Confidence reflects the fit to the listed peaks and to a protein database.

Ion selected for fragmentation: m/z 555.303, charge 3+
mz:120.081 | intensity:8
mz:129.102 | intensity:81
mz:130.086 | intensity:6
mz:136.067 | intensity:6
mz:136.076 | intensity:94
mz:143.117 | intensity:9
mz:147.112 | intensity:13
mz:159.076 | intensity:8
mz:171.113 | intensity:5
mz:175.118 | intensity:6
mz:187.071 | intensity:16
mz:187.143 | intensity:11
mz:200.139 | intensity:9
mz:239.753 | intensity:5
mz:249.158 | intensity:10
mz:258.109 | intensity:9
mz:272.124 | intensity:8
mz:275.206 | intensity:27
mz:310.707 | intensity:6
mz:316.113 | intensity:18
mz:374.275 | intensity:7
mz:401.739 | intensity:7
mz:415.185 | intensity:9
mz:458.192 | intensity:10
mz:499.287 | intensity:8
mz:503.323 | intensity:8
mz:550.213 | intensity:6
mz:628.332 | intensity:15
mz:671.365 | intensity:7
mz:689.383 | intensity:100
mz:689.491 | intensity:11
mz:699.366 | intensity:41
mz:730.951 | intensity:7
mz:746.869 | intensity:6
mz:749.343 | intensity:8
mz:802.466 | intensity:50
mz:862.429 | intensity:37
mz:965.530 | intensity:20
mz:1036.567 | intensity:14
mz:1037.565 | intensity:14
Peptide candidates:
  LKADAEAYLGEEVKK - confident
Mods: none
Monoisotopic mass: 1662.8829 Da
Source protein: Chaperone protein DnaK (dnaK, E6MK02)
Protein's organism: Pseudoramibacter alactolyticus
Observed mass: 1662.887 Da
Fragment ions: {"147.112": "y1", "275.206": "y2", "374.275": "y3", "503.323": "y4", "689.383": "y6", "802.466": "y7", "401.739": "y7++", "965.530": "y8", "1036.567": "y9", "499.287": "b5", "628.332": "b6", "699.366": "b7", "862.429": "b8", "129.102": "y1-H2O", "130.086": "y1-NH3", "671.365": "y6-H2O", "143.117": "int(LG-CO)", "159.076": "int(AD-CO)", "171.113": "int(LG)", "187.071": "int(AD)", "200.139": "int(KA)", "258.109": "int(ADA)", "272.124": "int(AEA)", "316.113": "int(DAE)", "415.185": "int(GEEV)", "136.076": "imm(Y)", "1037.565": "y9 isotope"}

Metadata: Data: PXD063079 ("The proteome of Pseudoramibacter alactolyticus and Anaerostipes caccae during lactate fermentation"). Species in the dataset: Anaerostipes caccae and Pseudoramibacter alactolyticus. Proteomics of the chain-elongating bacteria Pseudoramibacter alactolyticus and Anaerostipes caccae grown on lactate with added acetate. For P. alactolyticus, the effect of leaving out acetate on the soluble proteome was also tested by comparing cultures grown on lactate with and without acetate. Conditions of this sample: material: cells; time: mid-exponential phase. Digested with trypsin. Fragmentation by HCD; spectra measured on Q Exactive.